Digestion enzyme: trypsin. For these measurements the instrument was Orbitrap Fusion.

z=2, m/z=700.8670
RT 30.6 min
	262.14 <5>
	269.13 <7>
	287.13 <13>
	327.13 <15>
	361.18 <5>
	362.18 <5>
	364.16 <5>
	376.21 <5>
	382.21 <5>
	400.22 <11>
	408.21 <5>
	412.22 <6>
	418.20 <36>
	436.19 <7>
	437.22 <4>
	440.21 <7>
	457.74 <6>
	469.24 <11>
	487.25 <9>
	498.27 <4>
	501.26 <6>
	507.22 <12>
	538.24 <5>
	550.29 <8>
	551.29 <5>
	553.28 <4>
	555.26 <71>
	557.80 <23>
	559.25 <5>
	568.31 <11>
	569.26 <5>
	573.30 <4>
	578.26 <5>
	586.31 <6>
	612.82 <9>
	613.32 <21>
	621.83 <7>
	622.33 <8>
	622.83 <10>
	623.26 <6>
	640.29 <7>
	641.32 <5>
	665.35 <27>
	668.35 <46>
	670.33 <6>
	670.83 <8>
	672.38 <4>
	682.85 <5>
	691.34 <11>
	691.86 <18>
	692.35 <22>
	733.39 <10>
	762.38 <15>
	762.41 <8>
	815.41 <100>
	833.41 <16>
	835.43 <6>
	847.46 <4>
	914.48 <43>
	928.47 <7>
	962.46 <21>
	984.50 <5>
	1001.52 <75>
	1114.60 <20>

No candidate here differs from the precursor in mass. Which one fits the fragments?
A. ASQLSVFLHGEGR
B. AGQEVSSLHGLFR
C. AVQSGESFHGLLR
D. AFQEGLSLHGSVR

A
Matches (b and y ions) = 19 for A, 1 for B, 1 for C and 1 for D.

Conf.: 0.99
Fragment assignments: 361.18 [y3] | 418.20 [y4] | 555.26 [y5] | 668.35 [y6] | 815.41 [y7] | 408.21 [y7^2] | 914.48 [y8] | 457.74 [y8^2] | 1001.52 [y9] | 501.26 [y9^2] | 1114.60 [y10] | 557.80 [y10^2] | 621.83 [y11^2] | 665.35 [y12^2] | 287.13 [b3] | 400.22 [b4] | 487.25 [b5] | 586.31 [b6] | 733.39 [b7] | 538.24 [y5-NH3] | 612.82 [y11-H2O^2] | 613.32 [y11-NH3^2] | 269.13 [b3-H2O] | 382.21 [b4-H2O] | 469.24 [b5-H2O] | 568.31 [b6-H2O] | 691.86 [p-H2O^2] | 692.35 [p-NH3^2] | 437.22 [int. LHGE] | 622.33 [y11^2 13C]